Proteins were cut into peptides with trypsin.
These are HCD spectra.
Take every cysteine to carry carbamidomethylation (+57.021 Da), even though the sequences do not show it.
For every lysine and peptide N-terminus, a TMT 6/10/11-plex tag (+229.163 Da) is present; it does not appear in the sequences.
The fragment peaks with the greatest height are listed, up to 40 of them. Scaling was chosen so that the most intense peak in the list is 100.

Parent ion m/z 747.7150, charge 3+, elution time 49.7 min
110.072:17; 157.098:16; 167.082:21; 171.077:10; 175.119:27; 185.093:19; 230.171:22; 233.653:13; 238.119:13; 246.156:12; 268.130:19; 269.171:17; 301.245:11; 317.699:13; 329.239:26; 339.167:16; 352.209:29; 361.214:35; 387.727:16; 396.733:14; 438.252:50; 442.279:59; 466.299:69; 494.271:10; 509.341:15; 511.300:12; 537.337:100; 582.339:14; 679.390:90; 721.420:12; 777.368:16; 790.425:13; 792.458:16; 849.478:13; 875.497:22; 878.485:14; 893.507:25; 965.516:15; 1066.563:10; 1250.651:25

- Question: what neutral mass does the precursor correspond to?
  Subtract 1.00728 from the m/z and multiply the result by 3: 2240.123 Da.

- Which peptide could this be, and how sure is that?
  VHAPSATPSTSAQPAS(+79.97)PVAR (high)

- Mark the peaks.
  [(110.07, "H immonium"), (157.10, "int(PS-CO)"), (167.08, "int(PS-H2O)"), (175.12, "y1"), (185.09, "int(PS)"), (230.17, "intact tag"), (233.65, "b2^2"), (246.16, "y2"), (269.17, "b3^2"), (301.25, "a1"), (317.70, "b4^2"), (329.24, "b1"), (352.21, "b5-H2O^2"), (361.21, "b5^2"), (387.73, "b6-H2O^2"), (396.73, "b6^2"), (438.25, "b7-H2O^2"), (442.28, "y4"), (466.30, "b2"), (509.34, "a3"), (511.30, "y5-H3PO4"), (537.34, "b3"), (582.34, "y6-H3PO4"), (679.39, "y7-H3PO4"), (721.42, "b5"), (777.37, "y7"), (792.46, "b6"), (875.50, "b7-H2O"), (878.49, "y9-H3PO4"), (893.51, "b7"), (965.52, "y10-H3PO4"), (1066.56, "y11-H3PO4"), (1250.65, "y13-H3PO4")]